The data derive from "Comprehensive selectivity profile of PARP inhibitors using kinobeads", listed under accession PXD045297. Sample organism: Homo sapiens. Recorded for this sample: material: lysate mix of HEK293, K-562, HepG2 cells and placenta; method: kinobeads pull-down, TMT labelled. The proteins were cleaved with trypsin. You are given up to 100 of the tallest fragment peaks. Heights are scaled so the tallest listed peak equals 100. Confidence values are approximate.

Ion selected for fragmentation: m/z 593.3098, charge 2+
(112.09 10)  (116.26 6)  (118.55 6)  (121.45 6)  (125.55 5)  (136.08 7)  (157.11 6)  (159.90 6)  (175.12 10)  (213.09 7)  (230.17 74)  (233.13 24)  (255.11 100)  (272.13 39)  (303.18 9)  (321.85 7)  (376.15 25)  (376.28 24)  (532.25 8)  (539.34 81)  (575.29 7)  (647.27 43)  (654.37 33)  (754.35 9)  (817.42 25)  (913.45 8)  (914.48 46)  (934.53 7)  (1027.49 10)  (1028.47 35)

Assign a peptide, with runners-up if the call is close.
{"DRPYDYK[TMT6plex]": "99%"}

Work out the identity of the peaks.
376.28: y1, 539.34: y2, 654.37: y3, 817.42: y4, 914.48: y5, 272.13: b2, 532.25: b4, 647.27: b5, 255.11: b2-17, 376.15: internal PYD, 112.09: imm. R-17, 136.08: imm. Y, 230.17: whole tag

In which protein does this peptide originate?
STE20-like serine/threonine-protein kinase (SLK, Q9H2G2), residues 209 to 215.

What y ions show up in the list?
y1, y2, y3, y4 and y5.